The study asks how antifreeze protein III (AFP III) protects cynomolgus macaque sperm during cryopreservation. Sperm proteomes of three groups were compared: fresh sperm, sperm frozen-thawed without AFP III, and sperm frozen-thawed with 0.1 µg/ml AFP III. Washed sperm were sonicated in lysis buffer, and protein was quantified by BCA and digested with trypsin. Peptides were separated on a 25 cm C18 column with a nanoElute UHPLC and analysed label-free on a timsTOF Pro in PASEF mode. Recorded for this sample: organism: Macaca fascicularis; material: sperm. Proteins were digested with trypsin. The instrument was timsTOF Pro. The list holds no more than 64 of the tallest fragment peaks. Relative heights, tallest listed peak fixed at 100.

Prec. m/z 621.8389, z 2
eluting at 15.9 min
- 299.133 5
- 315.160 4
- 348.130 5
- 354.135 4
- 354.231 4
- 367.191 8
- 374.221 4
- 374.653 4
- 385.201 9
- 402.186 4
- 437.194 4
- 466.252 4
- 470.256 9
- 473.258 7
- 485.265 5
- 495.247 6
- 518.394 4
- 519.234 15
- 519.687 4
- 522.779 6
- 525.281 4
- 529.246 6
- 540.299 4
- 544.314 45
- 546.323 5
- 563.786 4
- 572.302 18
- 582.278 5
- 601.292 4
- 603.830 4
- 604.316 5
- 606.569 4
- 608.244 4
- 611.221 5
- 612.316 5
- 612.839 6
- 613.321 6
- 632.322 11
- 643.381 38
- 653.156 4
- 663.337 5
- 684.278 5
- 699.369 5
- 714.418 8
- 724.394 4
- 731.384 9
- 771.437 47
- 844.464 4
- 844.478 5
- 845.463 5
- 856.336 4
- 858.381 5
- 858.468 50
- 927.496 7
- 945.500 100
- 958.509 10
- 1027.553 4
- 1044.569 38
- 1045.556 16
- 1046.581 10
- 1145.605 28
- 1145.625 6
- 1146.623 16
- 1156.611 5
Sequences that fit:
  PTVSSGAVGLAQR | secure
Modifications: none
Share of listed intensity explained: 56%
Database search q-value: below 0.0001
Measured neutral mass: 1241.663 Da
Identified fragments: {"544.314": "y5", "643.381": "y6", "714.418": "y7", "771.437": "y8", "858.468": "y9", "945.500": "y10", "473.258": "y10(2+)", "1044.569": "y11", "1145.625": "y12", "385.201": "b4", "927.496": "y10-H2O", "1027.553": "y11-NH3", "367.191": "b4-H2O", "582.278": "b7-H2O", "612.839": "precursor-H2O(2+)", "613.321": "precursor-NH3(2+)", "315.160": "internal-SGAV"}